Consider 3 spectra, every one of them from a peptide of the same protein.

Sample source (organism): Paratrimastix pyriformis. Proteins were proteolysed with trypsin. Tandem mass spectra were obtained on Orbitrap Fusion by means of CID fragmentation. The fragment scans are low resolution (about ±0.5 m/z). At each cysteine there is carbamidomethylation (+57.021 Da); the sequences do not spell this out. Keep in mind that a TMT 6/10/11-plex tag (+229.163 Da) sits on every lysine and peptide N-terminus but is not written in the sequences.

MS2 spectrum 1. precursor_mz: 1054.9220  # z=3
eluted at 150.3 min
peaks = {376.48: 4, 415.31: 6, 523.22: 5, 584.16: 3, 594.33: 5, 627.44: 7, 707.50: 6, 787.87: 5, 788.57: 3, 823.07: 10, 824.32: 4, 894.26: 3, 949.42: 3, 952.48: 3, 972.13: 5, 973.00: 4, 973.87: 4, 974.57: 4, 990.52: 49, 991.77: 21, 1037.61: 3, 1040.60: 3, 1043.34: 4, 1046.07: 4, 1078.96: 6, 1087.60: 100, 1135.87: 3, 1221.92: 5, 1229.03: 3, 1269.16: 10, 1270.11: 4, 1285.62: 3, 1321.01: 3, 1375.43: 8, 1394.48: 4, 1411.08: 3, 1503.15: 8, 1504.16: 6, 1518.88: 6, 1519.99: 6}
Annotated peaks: y1 376.48, b2 415.31, y2 523.22, y3 594.33, b4 627.44, y4 707.50, b11++ 823.07, b7 990.52, b8 1087.60, y8 1221.92, b18++ 1229.03, y18++ 1269.16, b21++ 1394.48, y11 1518.88, y11 isotope 1519.99
Top hit: GQPDTFDPEKAPTVLNTWLAFK (confidence 99%)

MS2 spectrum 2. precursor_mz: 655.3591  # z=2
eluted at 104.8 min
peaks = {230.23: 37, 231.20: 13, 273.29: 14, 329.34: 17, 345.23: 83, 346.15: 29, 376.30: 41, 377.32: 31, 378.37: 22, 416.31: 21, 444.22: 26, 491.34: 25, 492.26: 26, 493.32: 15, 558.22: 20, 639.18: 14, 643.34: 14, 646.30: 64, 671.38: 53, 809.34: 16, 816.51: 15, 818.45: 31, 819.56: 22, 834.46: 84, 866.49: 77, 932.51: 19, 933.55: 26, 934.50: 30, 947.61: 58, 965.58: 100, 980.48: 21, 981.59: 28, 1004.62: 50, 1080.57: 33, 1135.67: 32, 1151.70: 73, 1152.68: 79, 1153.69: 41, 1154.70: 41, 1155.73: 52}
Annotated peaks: b1 345.23, a2 416.31, b2 444.22, b4 558.22, precursor-H2O++ 646.30, b5 671.38, y7 809.34, b6-H2O 816.51, b6 834.46, y8 866.49, b7 947.61, y9 965.58, b8 1004.62, b9 1135.67
Top hit: DVGGLYLGMR (confidence 99%)

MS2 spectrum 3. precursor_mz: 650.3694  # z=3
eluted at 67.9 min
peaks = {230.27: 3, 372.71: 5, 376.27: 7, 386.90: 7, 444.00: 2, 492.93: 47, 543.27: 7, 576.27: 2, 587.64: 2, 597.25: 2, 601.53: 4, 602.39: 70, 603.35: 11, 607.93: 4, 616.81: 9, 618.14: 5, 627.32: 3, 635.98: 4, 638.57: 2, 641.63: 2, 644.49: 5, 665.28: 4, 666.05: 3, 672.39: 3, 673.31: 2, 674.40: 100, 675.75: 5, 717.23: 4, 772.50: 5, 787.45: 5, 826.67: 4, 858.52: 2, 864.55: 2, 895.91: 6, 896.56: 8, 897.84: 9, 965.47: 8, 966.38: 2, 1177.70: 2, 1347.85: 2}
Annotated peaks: y1 376.27, b3++ 386.90, b5++ 492.93, b6++ 543.27, y3 602.39, y3 isotope 603.35, b7-H2O++ 607.93, b7++ 616.81, b2-NH3 627.32, b8++ 674.40, b3 772.50, b10++ 787.45, y5 864.55, y6 965.47, y6 isotope 966.38, y8 1177.70, b8 1347.85
Top hit: KGQPDTFDPEK (confidence 99%)

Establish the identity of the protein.
Phosphatidylethanolamine N-methyltransferase (PAPYR_4904, A0ABQ8UNN4).

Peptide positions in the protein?
KGQPDTFDPEK (120-130), GQPDTFDPEKAPTVLNTWLAFK (121-142), DVGGLYLGMR (744-753).

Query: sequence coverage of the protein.
33 of 792 amino acid residues (4%).